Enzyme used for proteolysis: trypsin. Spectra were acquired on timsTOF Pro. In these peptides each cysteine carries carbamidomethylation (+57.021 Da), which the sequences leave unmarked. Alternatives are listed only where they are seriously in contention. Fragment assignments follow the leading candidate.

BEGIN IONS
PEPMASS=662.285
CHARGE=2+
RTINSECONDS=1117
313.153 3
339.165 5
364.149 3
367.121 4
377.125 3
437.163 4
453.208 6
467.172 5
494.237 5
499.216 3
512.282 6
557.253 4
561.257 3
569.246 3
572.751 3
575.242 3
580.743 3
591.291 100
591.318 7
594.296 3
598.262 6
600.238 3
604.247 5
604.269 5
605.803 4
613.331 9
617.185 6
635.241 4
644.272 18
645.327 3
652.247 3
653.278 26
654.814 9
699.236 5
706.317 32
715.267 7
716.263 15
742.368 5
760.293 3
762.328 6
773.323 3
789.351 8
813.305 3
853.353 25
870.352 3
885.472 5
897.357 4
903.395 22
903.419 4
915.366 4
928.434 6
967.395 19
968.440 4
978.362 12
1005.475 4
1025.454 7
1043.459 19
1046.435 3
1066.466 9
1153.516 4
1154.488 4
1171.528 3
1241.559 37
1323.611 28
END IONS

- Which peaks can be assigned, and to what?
  * 591.29 = y5
* 706.32 = y6
* 653.28 = parent-H2O 2+
* 853.35 = y7
* 903.40 = y8-CH4SO
* 967.40 = y8
* 1066.47 = y9
* 789.35 = y7-CH4SO
* 715.27 = b6-H2O
* 598.26 = y10 2+
* 453.21 = b4-H2O
* 494.24 = y4
* 339.17 = b3-H2O
* 813.31 = b7-NH3
* 600.24 = b5-H2O

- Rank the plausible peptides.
  QEVNM[+15.9949]DPMSTR (99%)

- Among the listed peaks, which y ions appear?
  y4, y5, y6, y7, y8, y9 and y10.

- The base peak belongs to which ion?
  m/z 591.291 represents y5, namely the last 5 residues (PMSTR), charge 1+.

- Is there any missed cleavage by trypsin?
  No.